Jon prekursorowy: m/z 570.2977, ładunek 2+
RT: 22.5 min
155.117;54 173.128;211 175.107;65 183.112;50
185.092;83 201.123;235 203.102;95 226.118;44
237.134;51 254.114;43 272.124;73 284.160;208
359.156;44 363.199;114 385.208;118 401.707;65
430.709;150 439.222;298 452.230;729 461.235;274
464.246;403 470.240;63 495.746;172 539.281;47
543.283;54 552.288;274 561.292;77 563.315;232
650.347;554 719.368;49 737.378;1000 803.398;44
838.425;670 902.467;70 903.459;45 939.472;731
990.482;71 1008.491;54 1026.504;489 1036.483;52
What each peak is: 173.128 (a2), 175.107 (int. TT-CO), 183.112 (b2-H2O), 185.092 (int. TT-H2O), 201.123 (b2), 203.102 (int. TT), 284.160 (b3-H2O), 363.199 (y3), 385.208 (b4-H2O), 461.235 (y9-H2O^2+), 464.246 (y4), 470.240 (y9^2+), 561.292 (parent-H2O^2+), 563.315 (y5), 650.347 (y6), 719.368 (y7-H2O), 737.378 (y7), 838.425 (y8), 939.472 (y9), 1008.491 (y10-H2O), 1026.504 (y10)
First choice: LSTTSSVTSTR (secure)
Calculated monoisotopic mass: 1138.5830 Da
Precursor mass error: -1.9 ppm
Cleavages seen: 8 of 10
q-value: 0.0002
Observed mass: 1138.581 Da
Order not fixed by the main ion series: S9-R11

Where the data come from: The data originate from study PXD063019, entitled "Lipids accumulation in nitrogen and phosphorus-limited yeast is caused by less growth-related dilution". The study's record names Yarrowia lipolytica and Rhodotorula toruloides. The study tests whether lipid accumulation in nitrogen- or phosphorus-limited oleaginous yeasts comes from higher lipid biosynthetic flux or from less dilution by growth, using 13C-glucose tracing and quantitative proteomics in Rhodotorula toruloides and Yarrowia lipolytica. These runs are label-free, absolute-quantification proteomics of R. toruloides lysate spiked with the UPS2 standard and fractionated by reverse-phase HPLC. The sample: strain: IFO0880; material: cells; method: label-free data-dependent acquisition, Orbitrap Fusion Lumos. Cleaved with trypsin. Tandem mass spectra were obtained by HCD.